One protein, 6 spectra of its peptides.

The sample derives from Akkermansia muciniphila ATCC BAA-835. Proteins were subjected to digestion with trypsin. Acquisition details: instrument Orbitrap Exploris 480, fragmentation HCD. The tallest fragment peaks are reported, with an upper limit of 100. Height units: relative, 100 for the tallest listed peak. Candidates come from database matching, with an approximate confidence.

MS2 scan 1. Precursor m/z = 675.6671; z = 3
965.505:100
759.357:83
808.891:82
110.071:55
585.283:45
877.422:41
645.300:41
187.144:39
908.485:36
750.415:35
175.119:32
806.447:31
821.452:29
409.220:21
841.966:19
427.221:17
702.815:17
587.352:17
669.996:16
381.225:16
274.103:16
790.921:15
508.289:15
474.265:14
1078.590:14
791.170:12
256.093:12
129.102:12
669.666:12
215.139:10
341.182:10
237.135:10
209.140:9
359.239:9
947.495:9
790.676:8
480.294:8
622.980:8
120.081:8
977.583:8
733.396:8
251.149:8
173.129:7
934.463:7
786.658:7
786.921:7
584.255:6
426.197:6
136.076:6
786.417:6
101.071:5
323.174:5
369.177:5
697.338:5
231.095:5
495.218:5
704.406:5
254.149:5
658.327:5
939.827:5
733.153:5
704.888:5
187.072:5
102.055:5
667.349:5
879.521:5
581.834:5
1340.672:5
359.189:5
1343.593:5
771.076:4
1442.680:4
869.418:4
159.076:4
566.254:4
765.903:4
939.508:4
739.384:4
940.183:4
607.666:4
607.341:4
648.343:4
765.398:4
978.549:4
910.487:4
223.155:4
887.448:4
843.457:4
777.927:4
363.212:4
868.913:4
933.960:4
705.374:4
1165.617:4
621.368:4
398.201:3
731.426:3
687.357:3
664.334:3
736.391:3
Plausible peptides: {"GTLHVLDSSFDRIYMDR": "99%"}
Fragment matches:
immonium H: 110.071
immonium F: 120.081
immonium Y: 136.076
b2: 159.076
y1: 175.119
b3-H2O: 254.149
a4: 381.225
b4: 409.220
y6^2: 427.221
a5: 480.294
b5: 508.289
y4: 584.255
y14^3: 585.283
b6: 621.368
y15^3: 622.980
y10^2: 645.300
precursor-H2O^3: 669.666
precursor-NH3^3: 669.996
y5: 697.338
y11^2: 702.815
b7: 736.391
y12^2: 759.357
y13^2: 808.891
y14-NH3^2: 868.913
y14-NH3^2 M+1: 869.418
y14^2: 877.422
y15^2: 933.960
y15^2 M+1: 934.463
Looks chimeric with: EGSLGSAYLDLAR, charge 2, m/z 676.34; its peaks: b2 187.072, b3 274.103, y3 359.239, y4 474.265, y5 587.352, y6 750.415, y7 821.452, y8 908.485, y9 965.505, y10 1078.590, y11 1165.617

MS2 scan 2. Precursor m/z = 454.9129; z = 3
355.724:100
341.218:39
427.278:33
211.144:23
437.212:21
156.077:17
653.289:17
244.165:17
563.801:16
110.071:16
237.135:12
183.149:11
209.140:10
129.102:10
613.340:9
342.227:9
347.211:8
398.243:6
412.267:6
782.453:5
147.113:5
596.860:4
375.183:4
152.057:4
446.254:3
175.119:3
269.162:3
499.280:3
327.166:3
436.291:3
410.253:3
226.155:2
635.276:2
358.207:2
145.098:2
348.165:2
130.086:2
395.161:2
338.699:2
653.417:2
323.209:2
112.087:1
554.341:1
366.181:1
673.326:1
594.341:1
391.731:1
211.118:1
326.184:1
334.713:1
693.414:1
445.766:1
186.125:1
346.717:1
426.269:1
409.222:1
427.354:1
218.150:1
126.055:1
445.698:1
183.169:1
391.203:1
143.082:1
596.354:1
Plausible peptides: {"HVEATDPGRKPR": "99%"}
Fragment matches:
immonium H: 110.071
immonium R-NH3: 112.087
y1: 175.119
a2: 209.140
internal KP: 226.155
b2: 237.135
internal GRK: 342.227
y6-NH3^2: 347.211
b3-H2O: 348.165
y6^2: 355.724
b3: 366.181
a4: 409.222
b4: 437.212
y9^2: 499.280
y10^2: 563.801
y11^2: 613.340
b6-H2O: 635.276
b6: 653.289
y6-NH3: 693.414

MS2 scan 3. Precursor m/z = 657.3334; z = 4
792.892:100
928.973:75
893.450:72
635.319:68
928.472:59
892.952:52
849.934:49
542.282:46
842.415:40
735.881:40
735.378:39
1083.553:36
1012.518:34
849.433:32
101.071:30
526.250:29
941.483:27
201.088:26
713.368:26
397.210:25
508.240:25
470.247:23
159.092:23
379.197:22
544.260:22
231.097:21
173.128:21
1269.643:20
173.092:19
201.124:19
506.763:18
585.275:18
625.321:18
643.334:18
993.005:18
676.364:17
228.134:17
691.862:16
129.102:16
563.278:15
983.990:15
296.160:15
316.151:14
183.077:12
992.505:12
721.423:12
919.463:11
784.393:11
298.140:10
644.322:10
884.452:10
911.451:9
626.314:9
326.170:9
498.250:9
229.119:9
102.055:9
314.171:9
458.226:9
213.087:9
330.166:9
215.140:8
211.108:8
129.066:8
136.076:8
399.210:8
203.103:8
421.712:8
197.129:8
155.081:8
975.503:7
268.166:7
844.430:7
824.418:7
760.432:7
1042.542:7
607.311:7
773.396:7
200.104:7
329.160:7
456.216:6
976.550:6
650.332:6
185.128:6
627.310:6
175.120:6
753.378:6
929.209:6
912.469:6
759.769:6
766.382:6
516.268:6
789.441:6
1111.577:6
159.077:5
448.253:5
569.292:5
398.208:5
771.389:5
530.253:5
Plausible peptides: {"EALTEVQASLDSLWAAVEKDAHSR": "99%"}
Fragment matches:
immonium Q: 101.071
a1: 102.055
internal AS: 159.077
immonium W: 159.092
a2: 173.092
internal SL-CO: 173.128
y1: 175.120
b2-H2O: 183.077
internal AL: 185.128
internal LT-H2O: 197.129
internal QA: 200.104
b2: 201.088
internal SL: 201.124
internal TE-CO: 203.103
internal EV-H2O: 211.108
internal TE-H2O: 213.087
internal LT: 215.140
internal VQ: 228.134
internal EV: 229.119
internal TE: 231.097
b3-H2O: 296.160
internal SLD-H2O: 298.140
b3: 314.171
internal SLD: 316.151
internal WAA: 329.160
internal TEV: 330.166
b4-H2O: 397.210
y3: 399.210
y7^2: 421.712
internal TEVQ: 458.226
y4: 470.247
y9-NH3^2: 498.250
y9^2: 506.763
a5: 516.268
b5-H2O: 526.250
y10^2: 542.282
b5: 544.260
y5: 585.275
y22^4: 607.311
b6-H2O: 625.321
y11-H2O^2: 626.314
y11^2: 635.319
b6: 643.334
y12^2: 691.862
y6: 713.368
y13^2: 735.378
y13^2 M+1: 735.881
b7-H2O: 753.378
b7: 771.389
y14^2: 792.892
b8-H2O: 824.418
y15^2: 849.433
y15^2 M+1: 849.934
y16^2: 892.952
y16^2 M+1: 893.450
b9-H2O: 911.451
y17-H2O^2: 919.463
y17^2: 928.472
y17^2 M+1: 928.973
y8: 941.483
y18-NH3^2: 983.990
y18^2: 992.505
y18^2 M+1: 993.005
y9: 1012.518
b10: 1042.542
y10: 1083.553
y11: 1269.643

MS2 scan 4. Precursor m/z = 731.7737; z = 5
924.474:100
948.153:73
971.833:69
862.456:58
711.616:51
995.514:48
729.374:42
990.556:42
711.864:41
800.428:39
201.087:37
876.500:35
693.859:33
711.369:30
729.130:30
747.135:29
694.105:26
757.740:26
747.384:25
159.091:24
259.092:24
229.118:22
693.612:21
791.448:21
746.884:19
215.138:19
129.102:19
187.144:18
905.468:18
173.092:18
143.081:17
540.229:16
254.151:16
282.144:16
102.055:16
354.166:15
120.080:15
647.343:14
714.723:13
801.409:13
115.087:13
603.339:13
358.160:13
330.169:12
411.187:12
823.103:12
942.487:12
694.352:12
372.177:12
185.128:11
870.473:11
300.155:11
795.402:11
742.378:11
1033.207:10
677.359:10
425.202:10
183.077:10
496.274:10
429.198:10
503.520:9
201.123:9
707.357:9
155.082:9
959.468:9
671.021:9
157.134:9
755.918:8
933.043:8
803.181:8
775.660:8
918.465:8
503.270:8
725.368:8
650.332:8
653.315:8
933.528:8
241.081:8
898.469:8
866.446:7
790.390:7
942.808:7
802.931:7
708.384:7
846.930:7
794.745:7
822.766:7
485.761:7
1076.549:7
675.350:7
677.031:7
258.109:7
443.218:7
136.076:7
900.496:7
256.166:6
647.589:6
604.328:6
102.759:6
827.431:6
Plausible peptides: {"EAVEELAAAGEWQELNDRFYKTLAFGTGGLRGR": "99%"}
Fragment matches:
a1: 102.055
internal AA-CO: 115.087
immonium F: 120.080
immonium Y: 136.076
internal AA: 143.081
internal LA-CO: 157.134
immonium W: 159.091
a2: 173.092
b2-H2O: 183.077
internal LA: 185.128
internal TL-CO: 187.144
b2: 201.087
internal VE-CO: 201.123
internal TL: 215.138
internal VE: 229.118
internal EE-H2O: 241.081
internal LAA: 256.166
internal QE: 258.109
internal EE: 259.092
b3-H2O: 282.144
b3: 300.155
internal EEL-H2O: 354.166
internal VEE: 358.160
internal EEL: 372.177
b4-H2O: 411.187
b4: 429.198
internal EELA: 443.218
y10^2: 496.274
b5-H2O: 540.229
y12^2: 603.339
b6-H2O: 653.315
y18^3: 677.031
y19^3: 714.723
y20^3: 757.740
b8-H2O: 795.402
y21^3: 800.428
y22^3: 862.456
y16^2: 900.496
y23^3: 905.468
y24^3: 924.474
y25^3: 948.153
y26^3: 971.833
y27^3: 995.514
y28^3: 1033.207

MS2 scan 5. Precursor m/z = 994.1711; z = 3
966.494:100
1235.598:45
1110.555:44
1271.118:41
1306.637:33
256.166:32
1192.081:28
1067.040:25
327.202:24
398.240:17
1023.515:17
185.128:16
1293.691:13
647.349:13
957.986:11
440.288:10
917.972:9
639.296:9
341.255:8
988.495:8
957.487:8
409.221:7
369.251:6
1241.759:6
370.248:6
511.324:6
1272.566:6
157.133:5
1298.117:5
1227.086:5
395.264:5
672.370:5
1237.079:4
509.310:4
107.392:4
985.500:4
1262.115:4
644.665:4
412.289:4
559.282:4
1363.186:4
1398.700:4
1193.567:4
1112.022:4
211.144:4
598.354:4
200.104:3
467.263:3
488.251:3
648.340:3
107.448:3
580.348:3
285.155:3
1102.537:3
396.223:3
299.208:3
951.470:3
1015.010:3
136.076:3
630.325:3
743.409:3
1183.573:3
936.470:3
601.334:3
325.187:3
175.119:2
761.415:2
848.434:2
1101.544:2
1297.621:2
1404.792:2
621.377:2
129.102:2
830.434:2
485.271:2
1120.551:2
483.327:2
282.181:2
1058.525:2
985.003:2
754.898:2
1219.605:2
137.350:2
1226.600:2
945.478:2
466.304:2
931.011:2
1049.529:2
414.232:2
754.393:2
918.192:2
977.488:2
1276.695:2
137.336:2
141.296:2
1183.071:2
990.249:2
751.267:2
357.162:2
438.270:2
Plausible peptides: {"IAALAASYSSNPPTEVDGVTVSGIRDFSR": "99%"}
Fragment matches:
immonium Y: 136.076
a2: 157.133
y1: 175.119
b2: 185.128
b3: 256.166
internal AALA: 327.202
a4: 341.255
b4: 369.251
y3: 409.221
b5: 440.288
a6: 483.327
b6: 511.324
b7-H2O: 580.348
b7: 598.354
internal PPTEVD: 639.296
y12^2: 647.349
b8-H2O: 743.409
y14^2: 754.393
y14^2 M+1: 754.898
b8: 761.415
b9-H2O: 830.434
y17^2: 917.972
y18-H2O^2: 957.487
y18-NH3^2: 957.986
y18^2: 966.494
precursor-NH3^3: 988.495
y19-NH3^2: 1015.010
y19^2: 1023.515
b11: 1049.529
y20-NH3^2: 1058.525
y20^2: 1067.040
y21-H2O^2: 1101.544
y21^2: 1110.555
y22-H2O^2: 1183.071
y22-NH3^2: 1183.573
y22^2: 1192.081
b13-NH3: 1226.600
y23-NH3^2: 1227.086
y23^2: 1235.598
y24-H2O^2: 1262.115
y24^2: 1271.118
y12: 1293.691
y25-H2O^2: 1297.621
y25-NH3^2: 1298.117
y25^2: 1306.637
y26^2: 1363.186
y27^2: 1398.700

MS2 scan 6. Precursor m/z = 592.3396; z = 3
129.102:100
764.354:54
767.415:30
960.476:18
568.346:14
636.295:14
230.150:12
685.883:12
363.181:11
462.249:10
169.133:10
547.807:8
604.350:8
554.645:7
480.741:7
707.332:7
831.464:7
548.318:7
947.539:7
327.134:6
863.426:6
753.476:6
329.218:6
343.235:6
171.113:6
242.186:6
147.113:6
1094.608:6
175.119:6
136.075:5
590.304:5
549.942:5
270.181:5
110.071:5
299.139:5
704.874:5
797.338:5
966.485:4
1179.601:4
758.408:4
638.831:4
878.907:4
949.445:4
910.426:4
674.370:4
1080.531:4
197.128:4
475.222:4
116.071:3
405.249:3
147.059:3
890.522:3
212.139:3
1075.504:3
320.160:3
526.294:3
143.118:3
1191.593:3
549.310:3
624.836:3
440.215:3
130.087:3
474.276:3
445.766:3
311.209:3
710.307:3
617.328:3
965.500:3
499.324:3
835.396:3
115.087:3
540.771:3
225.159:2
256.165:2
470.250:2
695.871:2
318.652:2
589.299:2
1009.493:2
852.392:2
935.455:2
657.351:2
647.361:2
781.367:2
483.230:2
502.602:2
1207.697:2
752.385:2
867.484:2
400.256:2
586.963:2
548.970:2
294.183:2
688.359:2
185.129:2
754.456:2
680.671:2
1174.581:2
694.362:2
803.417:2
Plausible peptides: {"IKYYLFGHGKPGAPVK": "99%"}
Fragment matches:
immonium H: 110.071
y1-H2O: 129.102
y1-NH3: 130.087
immonium Y: 136.075
y1: 147.113
b2-NH3: 225.159
b2: 242.186
y3: 343.235
b3: 405.249
internal YYL: 440.215
y9^2: 445.766
y10^2: 474.276
y11^2: 547.807
y15^3: 554.645
y6: 568.346
y12^2: 604.350
y13^2: 685.883
y14^2: 767.415
y15^2: 831.464
b7-H2O: 867.484
y9: 890.522
y10: 947.539
y11: 1094.608
y12: 1207.697

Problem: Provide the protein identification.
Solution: Phosphoglucomutase/phosphomannomutase alpha/beta/alpha domain I (Amuc_0155, B2ULV5).

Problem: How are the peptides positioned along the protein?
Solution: EAVEELAAAGEWQELNDRFYKTLAFGTGGLRGR (46-78), HVEATDPGRKPR (127-138), GTLHVLDSSFDRIYMDR (245-261), IAALAASYSSNPPTEVDGVTVSGIRDFSR (545-573), IKYYLFGHGKPGAPVK (611-626), EALTEVQASLDSLWAAVEKDAHSR (627-650).

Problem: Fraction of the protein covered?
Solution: 131 out of 651 residues (20%).